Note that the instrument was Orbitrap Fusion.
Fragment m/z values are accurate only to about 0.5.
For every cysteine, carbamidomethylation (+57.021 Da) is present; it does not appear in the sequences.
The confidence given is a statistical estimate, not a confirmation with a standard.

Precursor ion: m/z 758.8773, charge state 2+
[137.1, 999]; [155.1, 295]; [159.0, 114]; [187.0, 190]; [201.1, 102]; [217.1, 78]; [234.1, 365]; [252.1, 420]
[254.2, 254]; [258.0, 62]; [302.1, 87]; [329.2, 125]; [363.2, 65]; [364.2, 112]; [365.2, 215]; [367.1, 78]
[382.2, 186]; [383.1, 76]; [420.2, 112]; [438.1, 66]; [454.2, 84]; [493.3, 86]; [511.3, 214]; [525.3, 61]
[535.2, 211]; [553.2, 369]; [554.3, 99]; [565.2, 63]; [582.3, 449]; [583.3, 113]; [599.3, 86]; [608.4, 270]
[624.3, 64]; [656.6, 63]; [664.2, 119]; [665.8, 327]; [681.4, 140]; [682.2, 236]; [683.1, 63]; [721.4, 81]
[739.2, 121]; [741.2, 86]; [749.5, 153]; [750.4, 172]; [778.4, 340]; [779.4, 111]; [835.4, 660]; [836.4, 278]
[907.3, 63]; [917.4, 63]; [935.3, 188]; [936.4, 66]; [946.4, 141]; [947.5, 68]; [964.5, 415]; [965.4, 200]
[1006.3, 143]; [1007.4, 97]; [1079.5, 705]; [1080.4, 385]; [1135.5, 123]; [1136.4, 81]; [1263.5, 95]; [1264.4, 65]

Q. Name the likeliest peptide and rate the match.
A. GEDK(+8.01)DEGPVAEQVK(+8.01) - 0.99

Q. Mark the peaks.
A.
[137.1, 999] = y(1)-H2O; [155.1, 295] = y(1); [159.0, 114] = a(2); [187.0, 190] = b(2); [201.1, 102] = unassigned; [217.1, 78] = unassigned; [234.1, 365] = unassigned; [252.1, 420] = unassigned
[254.2, 254] = y(2); [258.0, 62] = unassigned; [302.1, 87] = b(3); [329.2, 125] = unassigned; [363.2, 65] = unassigned; [364.2, 112] = y(3)-H2O; [365.2, 215] = y(3)-NH3; [367.1, 78] = unassigned
[382.2, 186] = y(3); [383.1, 76] = unassigned; [420.2, 112] = b(4)-H2O; [438.1, 66] = b(4); [454.2, 84] = unassigned; [493.3, 86] = y(4)-H2O; [511.3, 214] = y(4); [525.3, 61] = a(5)
[535.2, 211] = b(5)-H2O; [553.2, 369] = b(5); [554.3, 99] = b(5)+i; [565.2, 63] = y(5)-NH3; [582.3, 449] = y(5); [583.3, 113] = y(5)+i; [599.3, 86] = unassigned; [608.4, 270] = y(11)²⁺
[624.3, 64] = unassigned; [656.6, 63] = unassigned; [664.2, 119] = b(6)-H2O; [665.8, 327] = y(12)²⁺; [681.4, 140] = y(6); [682.2, 236] = b(6); [683.1, 63] = b(6)+i; [721.4, 81] = y(13)-H2O²⁺
[739.2, 121] = b(7); [741.2, 86] = unassigned; [749.5, 153] = unassigned; [750.4, 172] = unassigned; [778.4, 340] = y(7); [779.4, 111] = y(7)+i; [835.4, 660] = y(8); [836.4, 278] = y(8)+i
[907.3, 63] = unassigned; [917.4, 63] = b(9)-H2O; [935.3, 188] = b(9); [936.4, 66] = b(9)+i; [946.4, 141] = y(9)-H2O; [947.5, 68] = unassigned; [964.5, 415] = y(9); [965.4, 200] = y(9)+i
[1006.3, 143] = b(10); [1007.4, 97] = b(10)+i; [1079.5, 705] = y(10); [1080.4, 385] = y(10)+i; [1135.5, 123] = b(11); [1136.4, 81] = b(11)+i; [1263.5, 95] = b(12); [1264.4, 65] = b(12)+i

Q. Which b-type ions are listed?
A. b2, b3, b4, b5, b6, b7, b9, b10, b11 and b12.